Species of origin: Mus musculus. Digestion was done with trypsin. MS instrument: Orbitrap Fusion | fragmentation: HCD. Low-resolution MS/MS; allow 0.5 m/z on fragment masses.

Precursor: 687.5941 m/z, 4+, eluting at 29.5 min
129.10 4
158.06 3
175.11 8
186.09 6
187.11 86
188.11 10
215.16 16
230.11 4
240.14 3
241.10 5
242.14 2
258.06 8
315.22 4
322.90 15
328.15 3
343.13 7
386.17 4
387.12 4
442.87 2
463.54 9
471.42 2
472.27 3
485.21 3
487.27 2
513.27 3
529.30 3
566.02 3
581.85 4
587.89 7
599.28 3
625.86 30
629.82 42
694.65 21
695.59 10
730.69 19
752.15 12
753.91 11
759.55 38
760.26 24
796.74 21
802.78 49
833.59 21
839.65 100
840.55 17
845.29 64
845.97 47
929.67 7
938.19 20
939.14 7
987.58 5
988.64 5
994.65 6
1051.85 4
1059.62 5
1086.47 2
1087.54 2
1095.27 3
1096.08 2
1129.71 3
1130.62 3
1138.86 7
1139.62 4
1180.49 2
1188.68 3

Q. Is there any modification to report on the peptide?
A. No, none.

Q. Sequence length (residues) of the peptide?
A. It contains 24 residues.

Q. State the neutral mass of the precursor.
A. 2746.347 Da, found by subtracting 1.00728 from the m/z and multiplying the difference by 4.

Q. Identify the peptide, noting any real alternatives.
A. TIQESSNLNEEDTGVTNRDLISRR 0.99

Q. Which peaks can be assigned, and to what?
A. y1-NH3 158.06, y1 175.11, a2 187.11, b2 215.16, a3 315.22, y5 2+ 322.90, b3 343.13, y12 3+ 463.54, b4 472.27, y4-H2O 513.27, y9 2+ 566.02, y16 3+ 625.86, y12 2+ 694.65, y19 3+ 730.69, y13 2+ 752.15, y6 759.55, b7 760.26, y21-H2O 3+ or y21-NH3 3+ 796.74, y21 3+ 802.78, y22 3+ 845.29, y16 2+ 938.19, b9 987.58, y17 2+ 994.65, y19 2+ 1095.27, y20 2+ 1138.86

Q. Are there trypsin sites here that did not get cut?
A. 2 skipped, after R18 and R23.

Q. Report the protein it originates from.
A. Rho GTPase-activating protein 21 (Arhgap21, Q6DFV3), residues 1028 to 1051.

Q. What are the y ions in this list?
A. y1, y5, y6, y9, y12, y13, y16, y17, y19, y20, y21 and y22.

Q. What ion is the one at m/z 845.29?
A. Identity of m/z 845.29: y22 3+ - the last 22 residues (QESSNLNEEDTGVTNRDLISRR), charge 3+.